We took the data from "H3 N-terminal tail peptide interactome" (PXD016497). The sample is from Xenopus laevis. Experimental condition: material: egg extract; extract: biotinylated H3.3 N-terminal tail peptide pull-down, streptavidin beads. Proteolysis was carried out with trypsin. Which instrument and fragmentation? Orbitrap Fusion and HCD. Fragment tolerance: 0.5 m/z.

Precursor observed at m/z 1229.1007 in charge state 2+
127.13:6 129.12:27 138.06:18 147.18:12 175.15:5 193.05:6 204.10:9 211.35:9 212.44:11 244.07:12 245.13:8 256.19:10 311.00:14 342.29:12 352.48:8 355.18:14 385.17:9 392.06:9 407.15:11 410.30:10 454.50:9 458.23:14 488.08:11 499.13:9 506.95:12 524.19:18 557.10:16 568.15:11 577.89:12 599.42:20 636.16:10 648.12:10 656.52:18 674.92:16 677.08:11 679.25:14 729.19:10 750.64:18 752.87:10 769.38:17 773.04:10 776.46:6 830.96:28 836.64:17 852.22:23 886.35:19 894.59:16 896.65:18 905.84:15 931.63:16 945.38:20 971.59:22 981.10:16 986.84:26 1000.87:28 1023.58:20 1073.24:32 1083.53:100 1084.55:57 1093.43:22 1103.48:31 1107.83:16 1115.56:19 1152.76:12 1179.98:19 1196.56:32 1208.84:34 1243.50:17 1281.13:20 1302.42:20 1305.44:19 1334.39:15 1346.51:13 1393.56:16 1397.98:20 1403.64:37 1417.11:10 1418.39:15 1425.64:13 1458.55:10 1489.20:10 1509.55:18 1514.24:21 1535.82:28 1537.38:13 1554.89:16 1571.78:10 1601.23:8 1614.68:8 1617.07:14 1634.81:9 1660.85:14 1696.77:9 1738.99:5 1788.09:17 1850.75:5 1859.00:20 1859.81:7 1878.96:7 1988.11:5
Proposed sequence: IIDKEGDDFEVIPNSNFYVSR
Confidence: near certain
Share of listed intensity explained: 22% | Bonds covered: 9 of 20 | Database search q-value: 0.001 | Measured neutral mass: 2456.187 Da | Residues whose order the peaks leave open: I1-D3, F9-V11, P13-F17, Y18-S20
Peak annotations: {"1083.53": "y9", "1084.55": "y9 13C", "1196.56": "y10", "599.42": "b5", "1859.00": "y16", "886.35": "b8", "524.19": "y4", "656.52": "b6", "1243.50": "b11-H2O", "1554.89": "y13-NH3", "342.29": "b3", "1571.78": "y13", "1859.81": "y16 13C", "175.15": "y1", "1988.11": "y17"}